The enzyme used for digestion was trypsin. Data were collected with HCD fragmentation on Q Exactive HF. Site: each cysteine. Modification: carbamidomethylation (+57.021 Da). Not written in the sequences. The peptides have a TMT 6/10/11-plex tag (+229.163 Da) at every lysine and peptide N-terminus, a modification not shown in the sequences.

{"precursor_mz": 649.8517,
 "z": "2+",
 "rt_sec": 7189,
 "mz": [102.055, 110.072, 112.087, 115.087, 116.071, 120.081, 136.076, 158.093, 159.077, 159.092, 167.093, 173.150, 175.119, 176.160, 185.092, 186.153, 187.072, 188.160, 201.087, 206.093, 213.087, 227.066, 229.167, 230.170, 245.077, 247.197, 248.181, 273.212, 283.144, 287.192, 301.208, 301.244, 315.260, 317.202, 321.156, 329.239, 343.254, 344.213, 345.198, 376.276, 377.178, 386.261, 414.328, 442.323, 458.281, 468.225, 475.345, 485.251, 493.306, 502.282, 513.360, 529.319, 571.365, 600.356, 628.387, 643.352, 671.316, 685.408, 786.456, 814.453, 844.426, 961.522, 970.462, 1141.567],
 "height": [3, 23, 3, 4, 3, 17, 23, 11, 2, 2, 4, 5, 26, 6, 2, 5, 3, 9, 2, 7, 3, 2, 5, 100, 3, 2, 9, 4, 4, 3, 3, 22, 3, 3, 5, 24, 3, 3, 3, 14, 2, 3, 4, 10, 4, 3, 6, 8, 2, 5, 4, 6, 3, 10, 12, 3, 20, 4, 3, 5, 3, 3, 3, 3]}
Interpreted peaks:
  102.055 imm E
  112.087 imm R-17
  120.081 imm F
  136.076 imm Y
  158.093 y1-17
  159.077 int AD-28
  175.119 y1
  187.072 int AD
  230.170 tag ion
  301.244 a1
  321.156 y2-17
  329.239 b1
  414.328 a2
  442.323 b2
  468.225 y3-17
  485.251 y3
  513.360 b3
  628.387 b4
  671.316 y5
  685.408 b5
  786.456 a6
  814.453 b6
  961.522 b7
  970.462 y8
Best hit: VLADGEFYR, near certain
Modified residues: only the fixed ones
Precursor mass error: +1.5 ppm
Explained intensity: 63%
Bonds covered: 8 of 8
Observed mass: 1297.689 Da
Order taken from the database: none
Likely also present: DLAAEDAAAAETVDSDR (3+, m/z 650.32): y3 377.178, b2 458.281, b3 529.319, b4 600.356, b6 844.426